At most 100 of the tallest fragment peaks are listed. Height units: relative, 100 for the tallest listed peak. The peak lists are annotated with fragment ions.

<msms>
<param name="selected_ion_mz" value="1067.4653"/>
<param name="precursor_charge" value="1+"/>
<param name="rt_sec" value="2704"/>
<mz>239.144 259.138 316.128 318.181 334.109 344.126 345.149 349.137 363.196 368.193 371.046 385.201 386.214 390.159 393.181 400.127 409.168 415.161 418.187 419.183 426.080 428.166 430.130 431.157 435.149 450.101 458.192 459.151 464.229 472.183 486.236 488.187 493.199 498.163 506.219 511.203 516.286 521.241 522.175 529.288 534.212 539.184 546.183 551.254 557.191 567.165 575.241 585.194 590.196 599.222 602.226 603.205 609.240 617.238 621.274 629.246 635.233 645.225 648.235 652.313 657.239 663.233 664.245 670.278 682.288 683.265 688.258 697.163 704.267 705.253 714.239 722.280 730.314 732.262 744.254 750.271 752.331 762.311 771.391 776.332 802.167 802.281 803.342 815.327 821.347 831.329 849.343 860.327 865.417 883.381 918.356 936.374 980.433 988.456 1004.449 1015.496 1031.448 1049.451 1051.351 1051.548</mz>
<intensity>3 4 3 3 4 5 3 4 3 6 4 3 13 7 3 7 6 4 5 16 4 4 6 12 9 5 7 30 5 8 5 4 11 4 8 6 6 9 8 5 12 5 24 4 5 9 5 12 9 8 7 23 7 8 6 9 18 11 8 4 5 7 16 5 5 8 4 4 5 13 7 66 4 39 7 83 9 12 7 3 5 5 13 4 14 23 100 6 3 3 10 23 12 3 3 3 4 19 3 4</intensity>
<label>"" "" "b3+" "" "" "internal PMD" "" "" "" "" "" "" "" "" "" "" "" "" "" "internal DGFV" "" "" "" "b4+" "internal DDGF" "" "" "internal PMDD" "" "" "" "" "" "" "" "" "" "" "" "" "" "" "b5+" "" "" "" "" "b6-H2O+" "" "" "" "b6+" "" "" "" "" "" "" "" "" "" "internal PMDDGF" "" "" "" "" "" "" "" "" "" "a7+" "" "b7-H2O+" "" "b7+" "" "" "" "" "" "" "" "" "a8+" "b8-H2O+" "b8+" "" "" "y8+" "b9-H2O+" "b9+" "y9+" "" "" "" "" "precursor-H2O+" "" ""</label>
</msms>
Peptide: SPMDDGFVSL
Conf.: 99%
Other contenders: none
Modified residues: none
Calculated mass: 1066.4641 Da
Mass error: -5.7 ppm
Explained intensity: 52%
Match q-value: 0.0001
Protein's organism: Homo sapiens
Observed mass: 1066.458 Da
Order not shown by the fragments: none

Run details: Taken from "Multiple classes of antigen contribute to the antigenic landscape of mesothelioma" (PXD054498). Sample from Homo sapiens. Sample details: material: pleural effusion cells; clinical group: epithelioid malignant pleural mesothelioma; extract: HLA class I peptides (W6/32 immunoprecipitation). The peptides were analyzed without enzymatic digestion. MS used: Bruker Daltonics timsTOF series.